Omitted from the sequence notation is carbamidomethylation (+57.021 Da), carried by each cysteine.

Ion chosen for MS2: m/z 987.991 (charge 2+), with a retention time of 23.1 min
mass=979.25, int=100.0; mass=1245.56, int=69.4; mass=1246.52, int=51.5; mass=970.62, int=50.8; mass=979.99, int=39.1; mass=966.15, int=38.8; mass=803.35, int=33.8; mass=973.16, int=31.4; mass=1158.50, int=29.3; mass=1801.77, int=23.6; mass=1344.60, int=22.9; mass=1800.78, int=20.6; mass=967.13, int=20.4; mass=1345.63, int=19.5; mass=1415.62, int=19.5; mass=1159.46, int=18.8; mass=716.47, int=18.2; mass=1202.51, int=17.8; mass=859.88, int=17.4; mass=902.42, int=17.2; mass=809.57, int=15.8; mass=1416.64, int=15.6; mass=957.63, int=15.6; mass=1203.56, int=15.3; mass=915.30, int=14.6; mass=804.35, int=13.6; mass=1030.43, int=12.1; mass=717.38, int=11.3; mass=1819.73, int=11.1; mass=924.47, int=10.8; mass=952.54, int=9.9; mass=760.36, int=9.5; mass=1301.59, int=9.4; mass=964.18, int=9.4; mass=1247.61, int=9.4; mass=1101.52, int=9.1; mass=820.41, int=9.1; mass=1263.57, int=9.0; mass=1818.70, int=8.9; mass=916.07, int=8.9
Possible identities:
  AGQTGQAVSGAQVSSWRER | fairly confident, 90%
Modifications: none
Calculated mass: 1973.9667 Da
Share of listed intensity explained: 60%
Cleavages seen: 5 of 18
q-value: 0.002
Neutral mass: 1973.967 Da
Residues whose order the peaks leave open: G2-Q3, G5-V13, S14-E18
Peak annotations:
  979.25 p-H2O(2+)
  1245.56 y11-NH3
  1246.52 y11-NH3 iso1
  803.35 y6-NH3
  1158.50 y10-NH3
  1801.77 b18 iso1
  1344.60 y12-NH3
  1800.78 b18
  1345.63 y12-NH3 iso1
  1415.62 y13-NH3
  1159.46 y10-NH3 iso1
  859.88 y16(2+)
  902.42 y7-NH3
  809.57 y15(2+)
  1416.64 y13-NH3 iso1
  804.35 y6-NH3 iso1
  1030.43 y8-NH3
  952.54 y18(2+)
  1101.52 y9-NH3
  820.41 y6

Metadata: The sample: run type: standard; material: synthetic tryptic peptide pool. Fragmentation was carried out by CID, with Orbitrap Fusion ETD as the instrument. The fragment scans are low resolution (about ±0.5 m/z). No biological sample was used; the peptides were synthesised.